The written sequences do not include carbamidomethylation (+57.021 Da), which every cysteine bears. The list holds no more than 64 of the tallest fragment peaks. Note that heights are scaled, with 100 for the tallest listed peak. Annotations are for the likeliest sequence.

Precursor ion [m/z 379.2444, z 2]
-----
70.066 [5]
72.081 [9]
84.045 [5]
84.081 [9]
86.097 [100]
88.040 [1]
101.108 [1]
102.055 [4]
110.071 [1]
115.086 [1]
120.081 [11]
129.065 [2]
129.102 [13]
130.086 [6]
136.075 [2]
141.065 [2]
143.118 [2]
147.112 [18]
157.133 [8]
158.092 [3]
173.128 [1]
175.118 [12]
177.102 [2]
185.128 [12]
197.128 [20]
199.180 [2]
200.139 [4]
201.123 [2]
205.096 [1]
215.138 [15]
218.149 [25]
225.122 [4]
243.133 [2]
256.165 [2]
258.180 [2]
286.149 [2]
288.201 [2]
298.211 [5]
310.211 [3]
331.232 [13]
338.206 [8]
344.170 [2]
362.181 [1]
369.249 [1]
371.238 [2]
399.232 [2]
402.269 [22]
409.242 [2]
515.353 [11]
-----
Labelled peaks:
147.112  y1 +K
218.149  y2 +A
331.232  y3 +L
402.269  y4 +A
515.353  y5 +L
258.180  y5++
243.133  b2 +EL
129.102  y1-H2O
130.086  y1-NH3
200.139  y2-H2O
201.123  y2-NH3
225.122  b2-H2O
338.206  b3-H2O
409.242  b4-H2O
102.055  a1
215.138  a2
157.133  internal LA-CO
185.128  internal LA
256.165  internal ALA
298.211  internal LLA
369.249  internal LALA
84.045  Imm-E-H2O
84.081  Imm-K-NH3
86.097  Imm-L/I
101.108  Imm-K
Possible peptides: {"ELLALAK": "secure"}
Modifications: none; Chemical formula: C35H64N8O10; Calculated monoisotopic mass: 756.4745 Da; Precursor error: -0.4 ppm; Explained intensity: 76%; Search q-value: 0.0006; Organism: Phaeodactylum tricornutum; Measured neutral mass: 756.474 Da; Order not fixed by the main ion series: E1-L2

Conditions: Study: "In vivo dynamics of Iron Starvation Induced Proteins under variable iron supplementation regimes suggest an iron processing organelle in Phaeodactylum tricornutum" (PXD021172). Origin (species): Phaeodactylum tricornutum. Sample details: material: cells. The proteins underwent trypsin digestion. The peptides were measured on Q Exactive Plus.